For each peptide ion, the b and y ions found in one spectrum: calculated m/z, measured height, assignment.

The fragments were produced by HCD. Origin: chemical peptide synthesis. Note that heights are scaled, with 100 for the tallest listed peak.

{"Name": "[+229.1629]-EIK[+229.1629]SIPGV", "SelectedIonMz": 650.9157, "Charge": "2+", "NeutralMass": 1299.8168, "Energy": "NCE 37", "peaks": [[175.108, 2, "y2"], [272.160, 44, "y3"], [359.213, 16, "b1"], [385.245, 2, "y4"], [458.797, 93, "b4++"], [472.297, 7, "b2"], [515.339, 100, "b5++"], [563.865, 3, "b6++"], [592.376, 16, "b7++"], [829.534, 8, "y6"], [916.587, 14, "b4"], [942.619, 3, "y7"], [1029.671, 8, "b5"]]}

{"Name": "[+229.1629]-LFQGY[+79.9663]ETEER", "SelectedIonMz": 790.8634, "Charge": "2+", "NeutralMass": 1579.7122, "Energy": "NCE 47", "peaks": [[175.119, 100, "y1"], [304.162, 58, "y2"], [343.254, 75, "b1"], [433.204, 9, "y3"], [490.323, 32, "b2"], [534.252, 17, "y4"], [618.381, 25, "b3"], [663.294, 4, "y5"], [675.403, 36, "b4"], [918.432, 4, "b5"], [1047.475, 3, "b6"]]}

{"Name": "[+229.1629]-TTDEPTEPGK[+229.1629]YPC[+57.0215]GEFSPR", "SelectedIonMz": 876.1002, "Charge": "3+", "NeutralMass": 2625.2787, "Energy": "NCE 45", "peaks": [[175.119, 26, "y1"], [272.172, 19, "y2"], [331.218, 21, "b1"], [359.204, 7, "y3"], [432.266, 10, "b2"], [506.272, 21, "y4"], [547.292, 100, "b3"], [635.315, 3, "y5"], [676.335, 40, "b4"], [692.336, 8, "y6"], [757.909, 3, "b10++"], [773.388, 4, "b5"], [812.411, 9, "y12++"], [852.367, 5, "y7"], [874.436, 9, "b6"], [949.420, 30, "y8"], [975.983, 2, "y15++"], [1003.478, 14, "b7"], [1112.483, 12, "y9"], [1157.552, 3, "b9"], [1623.815, 4, "y12"]]}

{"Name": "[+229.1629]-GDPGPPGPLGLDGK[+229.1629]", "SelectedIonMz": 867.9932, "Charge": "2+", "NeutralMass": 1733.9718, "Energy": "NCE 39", "peaks": [[287.192, 9, "b1"], [376.276, 6, "y1"], [402.219, 100, "b2"], [433.297, 49, "y2"], [464.787, 1, "y7++"], [499.271, 4, "b3"], [541.824, 3, "y9++"], [548.324, 9, "y3"], [556.293, 15, "b4"], [590.350, 11, "y10++"], [653.346, 5, "b5"], [661.408, 3, "y4"], [718.430, 9, "y5"], [807.420, 4, "b7"], [831.514, 2, "y6"], [928.567, 6, "y7"], [985.588, 4, "y8"], [1017.557, 1, "b9"], [1082.641, 8, "y9"], [1179.693, 6, "y10"], [1236.715, 2, "y11"], [1302.689, 1, "b12"], [1333.768, 4, "y12"]]}

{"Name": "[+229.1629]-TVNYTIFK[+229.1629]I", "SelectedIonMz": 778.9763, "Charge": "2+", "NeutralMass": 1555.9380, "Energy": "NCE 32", "peaks": [[331.218, 66, "b1"], [430.286, 53, "b2"], [489.360, 36, "y2"], [544.329, 42, "b3"], [636.428, 51, "y3"], [707.393, 35, "b4"], [713.429, 100, "b8++"], [749.512, 32, "y4"], [808.440, 43, "b5"], [850.560, 41, "y5"], [921.524, 33, "b6"], [1013.623, 21, "y6"], [1068.593, 18, "b7"], [1127.666, 40, "y7"], [1226.735, 25, "y8"]]}

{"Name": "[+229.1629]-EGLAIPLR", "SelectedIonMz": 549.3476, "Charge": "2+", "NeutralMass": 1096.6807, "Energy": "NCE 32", "peaks": [[175.119, 77, "y1"], [359.213, 18, "b1"], [385.256, 16, "y3"], [416.234, 4, "b2"], [498.340, 4, "y4"], [529.318, 15, "b3"], [569.377, 9, "y5"], [600.355, 62, "b4"], [682.461, 4, "y6"], [713.440, 100, "b5"], [739.482, 30, "y7"], [810.492, 7, "b6"], [923.576, 32, "b7"]]}

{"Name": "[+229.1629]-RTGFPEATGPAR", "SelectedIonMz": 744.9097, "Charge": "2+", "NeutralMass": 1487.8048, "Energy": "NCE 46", "peaks": [[175.119, 100, "y1"], [343.209, 7, "y3"], [386.271, 16, "b1"], [400.230, 12, "y4"], [459.256, 19, "b6++"], [494.774, 7, "b7++"], [501.278, 5, "y5"], [544.340, 6, "b3"], [572.315, 28, "y6"], [573.809, 10, "b9++"], [691.409, 7, "b4"], [798.410, 17, "y8"], [917.504, 15, "b6"], [945.479, 6, "y9"], [1002.500, 12, "y10"], [1103.548, 18, "y11"]]}